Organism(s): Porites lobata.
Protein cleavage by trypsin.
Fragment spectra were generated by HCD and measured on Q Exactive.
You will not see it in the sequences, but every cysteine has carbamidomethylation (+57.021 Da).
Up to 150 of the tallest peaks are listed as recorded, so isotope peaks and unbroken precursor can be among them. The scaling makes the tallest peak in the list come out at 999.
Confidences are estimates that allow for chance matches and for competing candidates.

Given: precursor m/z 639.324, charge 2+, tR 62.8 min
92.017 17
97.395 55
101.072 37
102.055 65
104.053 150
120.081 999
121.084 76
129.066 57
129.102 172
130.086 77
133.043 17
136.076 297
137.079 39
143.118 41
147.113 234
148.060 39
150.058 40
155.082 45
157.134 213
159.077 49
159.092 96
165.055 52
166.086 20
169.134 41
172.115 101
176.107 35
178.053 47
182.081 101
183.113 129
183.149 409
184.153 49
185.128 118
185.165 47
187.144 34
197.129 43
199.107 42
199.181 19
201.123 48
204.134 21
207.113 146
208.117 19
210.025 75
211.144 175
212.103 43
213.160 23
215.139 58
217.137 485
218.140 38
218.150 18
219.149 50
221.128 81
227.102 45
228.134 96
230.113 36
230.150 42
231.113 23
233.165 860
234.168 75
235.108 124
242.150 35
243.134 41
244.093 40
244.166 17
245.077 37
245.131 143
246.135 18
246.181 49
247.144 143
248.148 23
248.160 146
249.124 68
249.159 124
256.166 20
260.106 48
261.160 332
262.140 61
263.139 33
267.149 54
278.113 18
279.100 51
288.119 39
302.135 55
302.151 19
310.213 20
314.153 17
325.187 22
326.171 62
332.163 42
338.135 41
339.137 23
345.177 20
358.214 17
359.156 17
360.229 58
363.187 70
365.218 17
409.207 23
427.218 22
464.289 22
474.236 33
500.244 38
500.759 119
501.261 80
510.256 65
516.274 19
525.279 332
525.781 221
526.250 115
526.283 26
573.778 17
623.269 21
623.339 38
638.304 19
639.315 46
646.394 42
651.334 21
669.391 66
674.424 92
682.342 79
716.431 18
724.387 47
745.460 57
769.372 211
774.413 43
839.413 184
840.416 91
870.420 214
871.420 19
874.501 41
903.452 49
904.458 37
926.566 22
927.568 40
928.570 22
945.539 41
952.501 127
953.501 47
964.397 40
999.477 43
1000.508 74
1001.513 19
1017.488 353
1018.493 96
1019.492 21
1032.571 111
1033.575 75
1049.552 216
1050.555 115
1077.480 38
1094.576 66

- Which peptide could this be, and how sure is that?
  LFFTSGVYDTK (99%)

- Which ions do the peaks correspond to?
  147.113 y1
248.160 y2
363.187 y3
526.250 y4
682.342 y6
769.372 y7
870.420 y8
1017.488 y9
261.160 b2
129.102 y1-18
130.086 y1-17
230.150 y2-18
345.177 y3-18
999.477 y9-18
500.244 y9-18^2+
573.778 y10-18^2+
233.165 a2
120.081 imm(F)
136.076 imm(Y)
121.084 imm(F) 13C
137.079 imm(Y) 13C
234.168 a2 13C
871.420 y8 13C
1018.493 y9 13C
1019.492 y9 13C2
Probable second peptide in the scan: GAVPLDTLTFDK (2+, m/z 638.84): b2 129.066, b3 228.134, y2 262.140, b4 325.187, y3 409.207, y4 510.256, y5 623.339, y6 724.387, y7 839.413, y8 952.501, y9 1049.552